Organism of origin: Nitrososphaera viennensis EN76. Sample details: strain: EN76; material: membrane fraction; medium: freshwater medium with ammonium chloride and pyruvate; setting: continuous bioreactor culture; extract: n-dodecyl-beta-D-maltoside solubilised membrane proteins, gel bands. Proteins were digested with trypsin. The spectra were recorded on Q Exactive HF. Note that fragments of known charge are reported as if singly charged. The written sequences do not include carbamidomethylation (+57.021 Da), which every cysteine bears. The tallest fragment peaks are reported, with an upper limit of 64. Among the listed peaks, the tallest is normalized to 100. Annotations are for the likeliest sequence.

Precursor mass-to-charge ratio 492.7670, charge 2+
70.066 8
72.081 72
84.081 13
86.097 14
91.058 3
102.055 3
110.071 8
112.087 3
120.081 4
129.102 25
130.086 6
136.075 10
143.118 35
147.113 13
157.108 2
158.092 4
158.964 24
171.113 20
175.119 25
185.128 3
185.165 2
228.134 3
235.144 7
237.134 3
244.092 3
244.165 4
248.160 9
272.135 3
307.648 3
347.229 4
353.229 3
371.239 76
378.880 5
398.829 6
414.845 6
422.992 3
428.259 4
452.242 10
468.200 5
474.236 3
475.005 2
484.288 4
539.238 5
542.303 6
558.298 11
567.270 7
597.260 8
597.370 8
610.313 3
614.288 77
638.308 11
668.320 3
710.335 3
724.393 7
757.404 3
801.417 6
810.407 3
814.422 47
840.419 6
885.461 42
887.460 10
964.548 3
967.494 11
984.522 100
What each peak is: y1 147.113, y2 248.160, y3 347.229, y4 484.288, y5 597.370, y6 757.404, y7 814.422, y8 885.461, b2 171.113, b3 228.134, b6 638.308, y1-H2O 129.102, y1-NH3 130.086, a2 143.118, a6 610.313, prec 984.522, internal GCLH 468.200, immonium V 72.081, immonium K-NH3 84.081, immonium L/I 86.097, immonium H 110.071
Likeliest peptide: VAGCLHVTK - 0.99
Modified residues: only the fixed ones
Molecular formula: C42H73N13O12S
Mass error: -2.8 ppm
Bond coverage: 8 of 8
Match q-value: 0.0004
Protein: Adenosylhomocysteinase (ahcY1, A0A060HIF9)
Measured neutral mass: 983.519 Da
Residues whose order the peaks leave open: none